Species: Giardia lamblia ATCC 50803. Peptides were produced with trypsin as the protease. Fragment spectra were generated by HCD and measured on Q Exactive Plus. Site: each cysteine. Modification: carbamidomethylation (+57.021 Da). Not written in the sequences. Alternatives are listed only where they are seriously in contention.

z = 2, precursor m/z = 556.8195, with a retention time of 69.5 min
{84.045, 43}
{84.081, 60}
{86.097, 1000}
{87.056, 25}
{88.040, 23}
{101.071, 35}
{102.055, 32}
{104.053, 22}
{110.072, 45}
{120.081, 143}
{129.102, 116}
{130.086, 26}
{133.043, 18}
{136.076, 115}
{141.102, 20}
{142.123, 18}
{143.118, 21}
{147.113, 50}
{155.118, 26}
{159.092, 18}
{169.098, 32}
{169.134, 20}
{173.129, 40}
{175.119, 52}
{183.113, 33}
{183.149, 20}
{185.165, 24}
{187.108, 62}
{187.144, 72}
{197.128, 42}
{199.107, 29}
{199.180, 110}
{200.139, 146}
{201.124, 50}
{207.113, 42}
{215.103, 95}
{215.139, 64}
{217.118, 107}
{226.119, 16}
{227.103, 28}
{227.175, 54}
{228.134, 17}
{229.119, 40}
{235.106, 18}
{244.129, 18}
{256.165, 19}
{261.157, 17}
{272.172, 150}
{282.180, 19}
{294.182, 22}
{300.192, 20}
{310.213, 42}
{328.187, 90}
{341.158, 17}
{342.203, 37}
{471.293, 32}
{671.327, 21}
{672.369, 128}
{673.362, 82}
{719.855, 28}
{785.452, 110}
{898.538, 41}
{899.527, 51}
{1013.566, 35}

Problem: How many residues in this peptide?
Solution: 10 residues.

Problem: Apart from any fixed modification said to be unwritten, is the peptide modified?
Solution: No, nothing to report.

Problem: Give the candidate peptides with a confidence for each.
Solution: VDILDPALTR (almost certain, 99%)

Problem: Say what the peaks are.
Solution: 175.119 (y1 +R), 672.369 (y6), 785.452 (y7 +L), 898.538 (y8 +I), 1013.566 (y9 +D), 215.103 (b2 +VD), 328.187 (b3 +I), 187.108 (a2), 300.192 (a3), 141.102 (int(PA-CO)), 169.098 (int(PA)), 187.144 (int(LT-CO)), 197.128 (int(LT-H2O)), 199.180 (int(IL-CO)), 201.124 (int(DI-CO)), 215.139 (int(LT)), 227.175 (int(IL)), 229.119 (int(DI)), 282.180 (int(PAL)), 342.203 (int(DIL)), 86.097 (imm(L/I)), 88.040 (imm(D))

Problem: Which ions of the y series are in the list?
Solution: y1, y6, y7, y8 and y9.

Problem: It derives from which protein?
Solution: 26S protease regulatory subunit 6A (GL50803_004365, A8BN33, Giardia intestinalis), residues 385 to 394.

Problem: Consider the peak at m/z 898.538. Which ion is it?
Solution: You are looking at y8 at m/z 898.538, which corresponds to the last 8 residues (ILDPALTR), charge 1+.